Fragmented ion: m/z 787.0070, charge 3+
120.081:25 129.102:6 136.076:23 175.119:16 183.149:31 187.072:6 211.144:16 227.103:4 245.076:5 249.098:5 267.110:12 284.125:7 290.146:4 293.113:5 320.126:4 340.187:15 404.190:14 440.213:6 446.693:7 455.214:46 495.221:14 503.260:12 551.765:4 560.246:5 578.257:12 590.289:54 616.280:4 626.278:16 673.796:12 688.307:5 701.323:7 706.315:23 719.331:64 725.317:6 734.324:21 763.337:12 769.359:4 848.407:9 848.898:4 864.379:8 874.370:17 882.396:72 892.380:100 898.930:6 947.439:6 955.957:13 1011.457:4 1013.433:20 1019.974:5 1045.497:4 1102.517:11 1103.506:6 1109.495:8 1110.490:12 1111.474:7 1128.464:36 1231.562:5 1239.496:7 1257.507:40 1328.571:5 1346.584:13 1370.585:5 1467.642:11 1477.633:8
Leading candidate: EHPDVQGEPIEDMYESVNDR - 99%
Elemental formula: C98H147N27O39S | Calculated mass: 2358.0070 Da | Precursor mass error: -3.3 ppm | Neutral mass: 2357.999 Da
Fragment assignments: 175.119 -> y1 | 290.146 -> y2 | 404.190 -> y3 | 503.260 -> y4 | 590.289 -> y5 | 719.331 -> y6 | 882.396 -> y7 | 1013.433 -> y8 | 1128.464 -> y9 | 1257.507 -> y10 | 1370.585 -> y11 | 1467.642 -> y12 | 734.324 -> y12^2+ | 267.110 -> b2 | 578.257 -> b5 | 706.315 -> b6 | 763.337 -> b7 | 892.380 -> b8 | 446.693 -> b8^2+ | 495.221 -> b9^2+ | 1102.517 -> b10 | 551.765 -> b10^2+ | 1231.562 -> b11 | 616.280 -> b11^2+ | 1346.584 -> b12 | 673.796 -> b12^2+ | 1477.633 -> b13 | 701.323 -> y6-H2O | 864.379 -> y7-H2O | 1239.496 -> y10-H2O | 725.317 -> y12-H2O^2+ | 249.098 -> b2-H2O | 560.246 -> b5-H2O | 688.307 -> b6-H2O | 874.370 -> b8-H2O | 1328.571 -> b12-H2O | 183.149 -> PI-CO internal | 187.072 -> GE internal | 211.144 -> PI internal | 227.103 -> EP internal | 245.076 -> ED internal | 284.125 -> GEP internal | 293.113 -> YE internal | 340.187 -> EPI internal | 440.213 -> PDVQ internal | 455.214 -> PIED internal | 626.278 -> PDVQGE internal | 136.076 -> Y immonium

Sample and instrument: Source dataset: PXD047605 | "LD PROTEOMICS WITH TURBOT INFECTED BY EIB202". The sample material stems from Scophthalmus maximus. The peptides result from digestion with trypsin. Acquisition: HCD on Q Exactive HF.